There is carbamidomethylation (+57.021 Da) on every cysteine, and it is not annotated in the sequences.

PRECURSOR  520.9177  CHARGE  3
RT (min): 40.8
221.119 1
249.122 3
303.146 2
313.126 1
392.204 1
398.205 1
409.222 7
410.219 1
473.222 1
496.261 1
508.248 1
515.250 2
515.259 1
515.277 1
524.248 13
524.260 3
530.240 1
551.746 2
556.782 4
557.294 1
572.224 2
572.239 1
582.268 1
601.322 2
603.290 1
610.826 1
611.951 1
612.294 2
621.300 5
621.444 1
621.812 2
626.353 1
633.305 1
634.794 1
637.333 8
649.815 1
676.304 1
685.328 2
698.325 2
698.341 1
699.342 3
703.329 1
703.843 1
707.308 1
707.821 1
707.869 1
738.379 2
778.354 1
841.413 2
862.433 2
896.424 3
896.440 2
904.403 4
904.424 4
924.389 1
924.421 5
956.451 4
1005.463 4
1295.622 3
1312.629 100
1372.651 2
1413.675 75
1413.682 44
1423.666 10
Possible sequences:
1) FTAERDGFLDSFR (prob. 0.99)
Modifications: none; Molecular formula: C70H101N19O22; Calculated monoisotopic mass: 1559.7369 Da; Precursor mass error: -3.6 ppm; Explained intensity: 64%; Backbone bonds with an ion: 9 of 12; Neutral mass: 1559.731 Da; Stretches of unproven order: G7-F8, S11-R13
Interpreted peaks: 249.122 (b2), 409.222 (y3), 515.250 (precursor-NH3+++), 524.248 (y4), 556.782 (y9++), 612.294 (y10-H2O++), 621.300 (y10++), 637.333 (y5), 698.341 (y12-H2O++), 841.413 (y7), 896.424 (a8), 924.421 (b8), 956.451 (y8), 1295.622 (y11-NH3), 1312.629 (y11), 1413.675 (y12)

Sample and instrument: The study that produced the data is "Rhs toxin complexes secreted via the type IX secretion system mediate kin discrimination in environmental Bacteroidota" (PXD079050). The sample under study is from Chryseobacterium nematophagum. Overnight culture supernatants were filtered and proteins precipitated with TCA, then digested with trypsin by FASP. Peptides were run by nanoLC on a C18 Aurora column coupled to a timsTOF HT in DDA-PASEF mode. Experimental condition: material: culture supernatant (secreted proteins); genotype: wild type; time: overnight culture; extract: TCA precipitation. For digestion, trypsin was used. What were the spectra measured on? timsTOF HT.